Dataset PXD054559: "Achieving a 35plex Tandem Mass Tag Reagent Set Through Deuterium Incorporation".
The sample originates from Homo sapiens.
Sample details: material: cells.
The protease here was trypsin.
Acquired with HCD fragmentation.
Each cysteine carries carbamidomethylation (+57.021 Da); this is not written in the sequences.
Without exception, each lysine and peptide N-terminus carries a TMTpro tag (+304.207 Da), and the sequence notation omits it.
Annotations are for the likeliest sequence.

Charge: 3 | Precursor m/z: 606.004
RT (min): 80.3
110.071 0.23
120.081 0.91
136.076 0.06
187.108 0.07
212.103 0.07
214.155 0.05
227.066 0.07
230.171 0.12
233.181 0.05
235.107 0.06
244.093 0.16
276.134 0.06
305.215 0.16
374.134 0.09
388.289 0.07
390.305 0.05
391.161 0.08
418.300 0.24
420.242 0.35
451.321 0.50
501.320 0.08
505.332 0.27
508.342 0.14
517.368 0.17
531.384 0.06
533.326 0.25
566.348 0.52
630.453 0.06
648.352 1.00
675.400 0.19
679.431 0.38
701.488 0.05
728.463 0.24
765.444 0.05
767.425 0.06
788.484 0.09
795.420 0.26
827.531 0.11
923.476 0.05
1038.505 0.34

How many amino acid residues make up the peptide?
Length: 10 residues.

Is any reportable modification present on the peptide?
Reportable modification: yes; deamidation on N1.

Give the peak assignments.
b3 = 648.352; immonium F = 120.081; y2 = 566.348; y1 = 451.321; y3 = 679.431; b1 = 420.242; b6 = 1038.505; a2 = 505.332; b4 = 795.420; b2 = 533.326; intact tag = 305.215; QD internal = 244.093; DFQ internal = 391.161; a4 = 767.425; FQ internal = 276.134; b5 = 923.476

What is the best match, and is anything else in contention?
N(deam)LDFQDVLDK
Match probability: 99%
Also possible: none

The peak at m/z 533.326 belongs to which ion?
m/z 533.326 is identified as b2, representing the first 2 residues (NL), charge 1+.

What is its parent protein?
RNA-splicing ligase RtcB homolog (RTCB, Q9Y3I0), residues 442 to 451.

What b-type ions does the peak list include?
b1, b2, b3, b4, b5 and b6.